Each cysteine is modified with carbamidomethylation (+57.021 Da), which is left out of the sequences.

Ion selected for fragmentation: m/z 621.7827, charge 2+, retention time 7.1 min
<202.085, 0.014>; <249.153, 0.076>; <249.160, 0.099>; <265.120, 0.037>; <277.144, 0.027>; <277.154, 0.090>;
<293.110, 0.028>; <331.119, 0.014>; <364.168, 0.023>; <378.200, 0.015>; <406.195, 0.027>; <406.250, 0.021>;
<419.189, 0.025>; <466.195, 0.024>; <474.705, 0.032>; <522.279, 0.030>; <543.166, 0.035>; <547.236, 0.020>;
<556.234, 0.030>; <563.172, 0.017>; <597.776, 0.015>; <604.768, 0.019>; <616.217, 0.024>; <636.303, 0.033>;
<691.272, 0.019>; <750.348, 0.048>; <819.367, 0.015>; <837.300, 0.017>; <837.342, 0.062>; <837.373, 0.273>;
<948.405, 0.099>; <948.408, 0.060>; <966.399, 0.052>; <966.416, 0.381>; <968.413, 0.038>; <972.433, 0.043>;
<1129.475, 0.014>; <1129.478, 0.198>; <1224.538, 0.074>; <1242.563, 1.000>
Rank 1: LYESNDDMKK, probability 0.90
Molecular formula: C52H83N13O20S | Precursor mass error: -7.2 ppm | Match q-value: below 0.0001 | Taxon: Saccharomyces cerevisiae | Measured neutral mass: 1241.551 Da | Stretches of unproven order: M8-K10
Peak labels:
<202.085, 0.014> unassigned; <249.153, 0.076> unassigned; <249.160, 0.099> a2; <265.120, 0.037> internal YE-CO; <277.144, 0.027> unassigned; <277.154, 0.090> b2;
<293.110, 0.028> internal YE; <331.119, 0.014> unassigned; <364.168, 0.023> unassigned; <378.200, 0.015> a3; <406.195, 0.027> b3; <406.250, 0.021> y3;
<419.189, 0.025> y7++; <466.195, 0.024> unassigned; <474.705, 0.032> y8-H2O++; <522.279, 0.030> unassigned; <543.166, 0.035> unassigned; <547.236, 0.020> unassigned;
<556.234, 0.030> y9-H2O++; <563.172, 0.017> unassigned; <597.776, 0.015> unassigned; <604.768, 0.019> unassigned; <616.217, 0.024> unassigned; <636.303, 0.033> y5;
<691.272, 0.019> unassigned; <750.348, 0.048> y6; <819.367, 0.015> y7-H2O; <837.300, 0.017> unassigned; <837.342, 0.062> b7; <837.373, 0.273> y7;
<948.405, 0.099> unassigned; <948.408, 0.060> y8-H2O; <966.399, 0.052> unassigned; <966.416, 0.381> y8; <968.413, 0.038> unassigned; <972.433, 0.043> unassigned;
<1129.475, 0.014> unassigned; <1129.478, 0.198> y9; <1224.538, 0.074> unassigned; <1242.563, 1.000> parent

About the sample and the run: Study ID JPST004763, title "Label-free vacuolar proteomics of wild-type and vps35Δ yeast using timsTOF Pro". Sample: Saccharomyces cerevisiae. Recorded for this sample: strain: BY4741; material: isolated vacuoles; genotype: vps35 deletion; time: stationary phase. Enzyme used for proteolysis: trypsin. What were the spectra measured on? timsTOF Pro.